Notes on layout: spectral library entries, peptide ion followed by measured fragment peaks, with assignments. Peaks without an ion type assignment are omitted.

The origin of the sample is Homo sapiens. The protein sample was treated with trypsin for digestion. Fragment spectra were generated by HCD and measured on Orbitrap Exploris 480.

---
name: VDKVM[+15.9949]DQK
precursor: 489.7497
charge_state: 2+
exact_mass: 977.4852
peak_list:
  - {Mz: 129.102, rel_int: 100, assignment: "y1-H2O"}
  - {Mz: 130.087, rel_int: 17, assignment: "y1-NH3"}
  - {Mz: 147.113, rel_int: 27, assignment: "y1"}
  - {Mz: 187.108, rel_int: 8, assignment: "a2"}
  - {Mz: 244.129, rel_int: 12, assignment: "internal DK"}
  - {Mz: 257.161, rel_int: 26, assignment: "y2-H2O"}
  - {Mz: 258.145, rel_int: 53, assignment: "y2-NH3"}
  - {Mz: 275.171, rel_int: 27, assignment: "y2"}
  - {Mz: 325.188, rel_int: 6, assignment: "b3-H2O"}
  - {Mz: 343.198, rel_int: 8, assignment: "b3"}
  - {Mz: 382.702, rel_int: 13, assignment: "y6^2"}
  - {Mz: 390.198, rel_int: 11, assignment: "y3"}
  - {Mz: 391.128, rel_int: 5, assignment: "internal M[+15.9949]DQ"}
  - {Mz: 440.216, rel_int: 17, assignment: "y7^2"}
  - {Mz: 442.266, rel_int: 10, assignment: "b4"}
  - {Mz: 473.237, rel_int: 13, assignment: "y4-CH4SO"}
  - {Mz: 537.232, rel_int: 13, assignment: "y4"}
  - {Mz: 572.303, rel_int: 13, assignment: "y5-CH4SO"}
  - {Mz: 589.306, rel_int: 3, assignment: "b5"}
  - {Mz: 618.295, rel_int: 4, assignment: "y5-H2O"}
  - {Mz: 636.301, rel_int: 20, assignment: "y5"}
  - {Mz: 640.330, rel_int: 6, assignment: "b6-CH4SO"}
  - {Mz: 700.399, rel_int: 10, assignment: "y6-CH4SO"}
  - {Mz: 704.331, rel_int: 8, assignment: "b6"}
  - {Mz: 764.397, rel_int: 11, assignment: "y6"}
  - {Mz: 815.427, rel_int: 11, assignment: "y7-CH4SO"}
  - {Mz: 879.427, rel_int: 16, assignment: "y7"}
Match confidence: high

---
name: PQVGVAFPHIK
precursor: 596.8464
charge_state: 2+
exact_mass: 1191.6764
peak_list:
  - {Mz: 120.081, rel_int: 13, assignment: "imm(F)"}
  - {Mz: 129.102, rel_int: 16, assignment: "y1-H2O"}
  - {Mz: 130.086, rel_int: 5, assignment: "y1-NH3"}
  - {Mz: 147.113, rel_int: 8, assignment: "y1"}
  - {Mz: 198.124, rel_int: 24, assignment: "a2"}
  - {Mz: 200.139, rel_int: 6, assignment: "internal QV-CO"}
  - {Mz: 207.124, rel_int: 7, assignment: "internal PH-CO"}
  - {Mz: 226.119, rel_int: 100, assignment: "b2"}
  - {Mz: 228.134, rel_int: 5, assignment: "internal QV"}
  - {Mz: 235.119, rel_int: 22, assignment: "internal PH"}
  - {Mz: 260.197, rel_int: 8, assignment: "y2"}
  - {Mz: 325.187, rel_int: 17, assignment: "b3"}
  - {Mz: 348.203, rel_int: 6, assignment: "internal PHI"}
  - {Mz: 382.211, rel_int: 6, assignment: "b4"}
  - {Mz: 397.256, rel_int: 10, assignment: "y3"}
  - {Mz: 467.250, rel_int: 8, assignment: "b9^2"}
  - {Mz: 481.278, rel_int: 4, assignment: "b5"}
  - {Mz: 494.309, rel_int: 54, assignment: "y4"}
  - {Mz: 552.318, rel_int: 4, assignment: "b6"}
  - {Mz: 641.378, rel_int: 10, assignment: "y5"}
  - {Mz: 699.381, rel_int: 8, assignment: "b7"}
  - {Mz: 712.415, rel_int: 18, assignment: "y6"}
  - {Mz: 811.482, rel_int: 6, assignment: "y7"}
  - {Mz: 868.504, rel_int: 44, assignment: "y8"}
  - {Mz: 967.573, rel_int: 46, assignment: "y9"}
  - {Mz: 1078.608, rel_int: 8, assignment: "y10-NH3"}
  - {Mz: 1095.630, rel_int: 5, assignment: "y10"}
Match confidence: high